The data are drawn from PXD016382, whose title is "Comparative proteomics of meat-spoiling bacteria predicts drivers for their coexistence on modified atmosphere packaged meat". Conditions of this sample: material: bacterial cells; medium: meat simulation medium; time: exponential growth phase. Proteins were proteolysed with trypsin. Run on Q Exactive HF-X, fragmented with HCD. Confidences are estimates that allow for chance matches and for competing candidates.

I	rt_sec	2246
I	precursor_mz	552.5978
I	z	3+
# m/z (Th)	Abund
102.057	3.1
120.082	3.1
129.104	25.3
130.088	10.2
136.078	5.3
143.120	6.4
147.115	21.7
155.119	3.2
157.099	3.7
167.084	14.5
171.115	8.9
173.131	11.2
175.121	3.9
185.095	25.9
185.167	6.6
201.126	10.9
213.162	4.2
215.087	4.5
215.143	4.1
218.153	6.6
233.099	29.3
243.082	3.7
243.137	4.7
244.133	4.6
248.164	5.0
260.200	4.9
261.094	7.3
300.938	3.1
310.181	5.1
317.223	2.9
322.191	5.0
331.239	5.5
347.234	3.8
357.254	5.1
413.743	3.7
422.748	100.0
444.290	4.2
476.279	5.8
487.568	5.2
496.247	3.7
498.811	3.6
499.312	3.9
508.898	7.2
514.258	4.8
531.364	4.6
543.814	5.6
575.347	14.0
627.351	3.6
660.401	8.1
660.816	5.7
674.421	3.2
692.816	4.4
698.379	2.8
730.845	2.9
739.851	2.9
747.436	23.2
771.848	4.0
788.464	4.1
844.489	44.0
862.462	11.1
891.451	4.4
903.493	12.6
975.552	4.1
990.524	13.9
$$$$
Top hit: LGTGGTMM[+15.9949]M[+15.9949]HYSPLK
How sure: uncertain
Runners-up: LGTGGTM[+15.9949]MM[+15.9949]HYSPLK - outside chance
Annotated peaks under the best match: y(1) (147.115); y(2) (260.200); y(3) (357.254); y(4) (444.290); y(7) (891.451); y(12)++ (692.816); y(14)++ (771.848); b(2) (171.115); y(1)-H2O (129.104); y(1)-NH3 (130.088); y(12)-CH4SO++ (660.816); y(14)-CH4SO++ (739.851); a(2) (143.120); imm(Y) (136.078)
Probably mixed in: LSDNVVEVTK/2 at m/z 552.30, with b(2) (201.126); y(2) (248.164); y(3) (347.234); y(4) (476.279); y(5) (575.347); y(6) (674.421); y(7) (788.464); y(8) (903.493); y(9) (990.524)